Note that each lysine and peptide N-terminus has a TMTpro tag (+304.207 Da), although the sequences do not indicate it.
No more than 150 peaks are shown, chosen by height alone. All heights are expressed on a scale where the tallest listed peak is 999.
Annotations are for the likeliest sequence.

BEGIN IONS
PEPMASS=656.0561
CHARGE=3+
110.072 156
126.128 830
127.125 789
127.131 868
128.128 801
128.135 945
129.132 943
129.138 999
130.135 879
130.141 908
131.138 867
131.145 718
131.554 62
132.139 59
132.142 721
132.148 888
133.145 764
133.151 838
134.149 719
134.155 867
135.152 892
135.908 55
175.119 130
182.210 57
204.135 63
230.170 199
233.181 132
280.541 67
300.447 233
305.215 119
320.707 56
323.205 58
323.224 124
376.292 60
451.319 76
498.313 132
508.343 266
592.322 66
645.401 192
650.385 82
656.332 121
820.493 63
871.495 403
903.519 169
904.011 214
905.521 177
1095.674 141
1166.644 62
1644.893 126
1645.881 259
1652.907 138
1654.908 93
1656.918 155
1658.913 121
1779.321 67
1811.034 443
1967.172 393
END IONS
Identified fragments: y1 (451.319) | y2 (508.343) | y3 (645.401) | y3++ (323.205) | y5 (871.495) | b4 (1095.674) | prec-NH3+++ (650.385) | imm(H) (110.072) | tag ion (305.215) | reporter ion (126.128) | reporter ion (127.125) | reporter ion (127.131) | reporter ion (128.128) | reporter ion (128.135) | reporter ion (129.132) | reporter ion (129.138) | reporter ion (130.135) | reporter ion (130.141) | reporter ion (131.138) | reporter ion (131.145) | reporter ion (132.139) | reporter ion (132.142) | reporter ion (132.148) | reporter ion (133.145) | reporter ion (133.151) | reporter ion (134.149) | reporter ion (134.155) | reporter ion (135.152)
Proposed sequence: KEQTPEHGK
Reliability: 99%
PTMs: only the fixed ones
Chemical formula: C68[13C]21H147N17[15N]6O25
Matched intensity: 81%
Protein's organism: Homo sapiens
Measured neutral mass: 1965.146 Da
Stretches of unproven order: K1-T4, P5-E6

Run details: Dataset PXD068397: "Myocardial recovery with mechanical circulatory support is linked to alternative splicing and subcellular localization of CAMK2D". Biological source: Homo sapiens. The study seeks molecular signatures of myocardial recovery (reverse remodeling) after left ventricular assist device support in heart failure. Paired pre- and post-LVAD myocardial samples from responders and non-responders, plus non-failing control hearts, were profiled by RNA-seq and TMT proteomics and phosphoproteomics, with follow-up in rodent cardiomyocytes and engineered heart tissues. Proteolysis was carried out with trypsin. Instrument = Q Exactive HF-X. Multiply charged fragments may be listed at their singly charged m/z, since the data were charge-deconvoluted.